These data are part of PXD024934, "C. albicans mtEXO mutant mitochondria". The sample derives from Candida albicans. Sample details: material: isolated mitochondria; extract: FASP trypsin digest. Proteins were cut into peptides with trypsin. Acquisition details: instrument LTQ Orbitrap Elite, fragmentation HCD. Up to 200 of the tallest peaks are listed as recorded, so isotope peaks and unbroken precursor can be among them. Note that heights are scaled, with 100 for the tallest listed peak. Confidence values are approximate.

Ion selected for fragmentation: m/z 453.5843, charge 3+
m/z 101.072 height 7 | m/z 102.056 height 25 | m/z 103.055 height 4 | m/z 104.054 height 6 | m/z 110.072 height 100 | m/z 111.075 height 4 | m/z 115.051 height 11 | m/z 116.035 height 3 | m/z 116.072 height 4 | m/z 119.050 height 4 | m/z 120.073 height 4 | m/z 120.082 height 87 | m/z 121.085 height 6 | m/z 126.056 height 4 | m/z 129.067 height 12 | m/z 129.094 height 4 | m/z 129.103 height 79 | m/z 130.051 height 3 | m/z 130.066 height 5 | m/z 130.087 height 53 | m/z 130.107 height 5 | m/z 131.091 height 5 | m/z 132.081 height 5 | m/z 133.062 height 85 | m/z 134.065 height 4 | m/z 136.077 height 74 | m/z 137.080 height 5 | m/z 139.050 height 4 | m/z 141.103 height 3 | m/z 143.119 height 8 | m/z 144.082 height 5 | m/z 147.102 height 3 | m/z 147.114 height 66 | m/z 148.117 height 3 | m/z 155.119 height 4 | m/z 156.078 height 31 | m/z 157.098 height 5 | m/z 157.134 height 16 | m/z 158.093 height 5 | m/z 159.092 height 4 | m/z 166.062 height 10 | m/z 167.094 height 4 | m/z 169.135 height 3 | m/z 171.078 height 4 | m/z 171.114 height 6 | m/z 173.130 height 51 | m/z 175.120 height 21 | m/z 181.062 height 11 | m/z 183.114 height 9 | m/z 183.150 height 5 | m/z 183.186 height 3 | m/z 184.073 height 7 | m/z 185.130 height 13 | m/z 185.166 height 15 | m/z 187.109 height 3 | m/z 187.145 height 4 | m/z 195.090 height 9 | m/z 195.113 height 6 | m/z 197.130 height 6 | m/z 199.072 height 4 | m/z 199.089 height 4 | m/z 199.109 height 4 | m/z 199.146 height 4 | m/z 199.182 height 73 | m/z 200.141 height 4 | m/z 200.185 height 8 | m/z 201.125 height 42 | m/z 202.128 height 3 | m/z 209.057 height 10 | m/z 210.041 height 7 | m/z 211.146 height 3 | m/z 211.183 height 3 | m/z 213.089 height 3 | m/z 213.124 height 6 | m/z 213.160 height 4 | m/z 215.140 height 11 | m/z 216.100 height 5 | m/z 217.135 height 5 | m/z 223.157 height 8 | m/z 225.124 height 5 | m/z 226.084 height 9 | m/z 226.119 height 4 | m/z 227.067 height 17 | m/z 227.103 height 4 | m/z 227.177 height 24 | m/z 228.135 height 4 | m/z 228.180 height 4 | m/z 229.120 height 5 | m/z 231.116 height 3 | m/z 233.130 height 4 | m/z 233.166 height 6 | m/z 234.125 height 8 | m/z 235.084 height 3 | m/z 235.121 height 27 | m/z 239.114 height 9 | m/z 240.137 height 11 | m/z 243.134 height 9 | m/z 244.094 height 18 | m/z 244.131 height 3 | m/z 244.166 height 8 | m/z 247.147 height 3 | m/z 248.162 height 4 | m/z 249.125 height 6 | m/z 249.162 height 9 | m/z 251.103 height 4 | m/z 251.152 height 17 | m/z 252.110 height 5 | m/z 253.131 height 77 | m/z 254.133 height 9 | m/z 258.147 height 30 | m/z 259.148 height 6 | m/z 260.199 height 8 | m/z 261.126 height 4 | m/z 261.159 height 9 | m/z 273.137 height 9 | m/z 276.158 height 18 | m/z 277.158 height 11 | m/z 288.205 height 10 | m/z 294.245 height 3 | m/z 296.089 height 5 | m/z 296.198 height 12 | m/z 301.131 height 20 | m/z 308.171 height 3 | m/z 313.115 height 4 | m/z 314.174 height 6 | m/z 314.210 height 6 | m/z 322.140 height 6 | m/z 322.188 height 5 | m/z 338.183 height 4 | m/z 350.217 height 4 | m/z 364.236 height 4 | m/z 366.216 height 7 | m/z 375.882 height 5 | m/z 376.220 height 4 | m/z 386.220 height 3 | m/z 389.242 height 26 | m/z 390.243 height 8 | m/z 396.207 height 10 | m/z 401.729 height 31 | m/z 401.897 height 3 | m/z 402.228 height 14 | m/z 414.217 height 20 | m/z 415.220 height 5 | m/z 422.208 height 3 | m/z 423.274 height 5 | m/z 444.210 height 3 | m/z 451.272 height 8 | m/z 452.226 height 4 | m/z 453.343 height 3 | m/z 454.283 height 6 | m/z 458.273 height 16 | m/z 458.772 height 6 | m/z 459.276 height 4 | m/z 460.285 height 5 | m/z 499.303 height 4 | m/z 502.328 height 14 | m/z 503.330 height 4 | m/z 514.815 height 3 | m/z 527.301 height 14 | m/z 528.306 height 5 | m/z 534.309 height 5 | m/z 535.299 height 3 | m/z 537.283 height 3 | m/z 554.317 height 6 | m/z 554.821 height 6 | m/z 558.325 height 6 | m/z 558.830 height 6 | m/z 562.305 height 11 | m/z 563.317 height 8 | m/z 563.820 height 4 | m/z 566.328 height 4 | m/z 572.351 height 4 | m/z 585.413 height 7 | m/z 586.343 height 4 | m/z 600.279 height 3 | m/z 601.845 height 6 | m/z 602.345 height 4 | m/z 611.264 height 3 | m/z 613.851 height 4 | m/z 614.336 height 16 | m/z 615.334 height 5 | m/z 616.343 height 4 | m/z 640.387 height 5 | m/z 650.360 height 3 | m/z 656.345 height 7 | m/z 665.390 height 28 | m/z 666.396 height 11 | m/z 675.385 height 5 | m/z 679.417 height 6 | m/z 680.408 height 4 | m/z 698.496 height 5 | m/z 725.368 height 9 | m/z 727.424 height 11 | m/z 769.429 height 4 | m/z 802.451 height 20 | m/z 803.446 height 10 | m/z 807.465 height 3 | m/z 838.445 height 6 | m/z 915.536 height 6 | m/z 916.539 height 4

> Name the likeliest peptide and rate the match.
DQSLLHYILEK (99%)

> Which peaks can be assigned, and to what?
101.07 (Imm-Q) | 102.06 (Imm-E) | 110.07 (Imm-H) | 111.08 (Imm-H M+1) | 129.10 (y1-H2O) | 130.09 (y1-NH3) | 131.09 (y1-NH3 M+1) | 136.08 (Imm-Y) | 137.08 (Imm-Y M+1) | 147.11 (y1) | 148.12 (y1 M+1) | 216.10 (a2) | 226.08 (b2-H2O) | 227.07 (b2-NH3) | 244.09 (b2) | 258.15 (y2-H2O) | 259.15 (y2-H2O M+1) | 276.16 (y2) | 296.20 (SLL-H2O internal) | 313.12 (b3-H2O) | 314.21 (SLL internal) | 364.24 (LLH internal) | 389.24 (y3) | 390.24 (YIL internal) | 401.73 (y6²⁺) | 402.23 (y6²⁺ M+1) | 414.22 (LHY internal) | 415.22 (LHY internal M+1) | 444.21 (b4) | 451.27 (SLLH internal) | 458.27 (y7²⁺) | 458.77 (y7²⁺ M+1) | 459.28 (y7²⁺ M+2) | 502.33 (y4) | 503.33 (y4 M+1) | 514.82 (y8²⁺) | 527.30 (LLHY internal) | 528.31 (LLHY internal M+1) | 558.33 (y9²⁺) | 558.83 (y9²⁺ M+1) | 613.85 (y10-NH3²⁺) | 665.39 (y5) | 666.40 (y5 M+1) | 802.45 (y6) | 915.54 (y7) | 916.54 (y7 M+1)

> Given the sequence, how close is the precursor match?
Calc. m/z 453.5820, error +5.1 ppm.

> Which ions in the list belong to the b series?
b2 and b4.

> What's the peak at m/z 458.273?
m/z 458.273 is labelled y7²⁺, which refers to the last 7 residues (LHYILEK), charge 2+.

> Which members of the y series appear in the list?
y1, y2, y3, y4, y5, y6, y7, y8 and y9.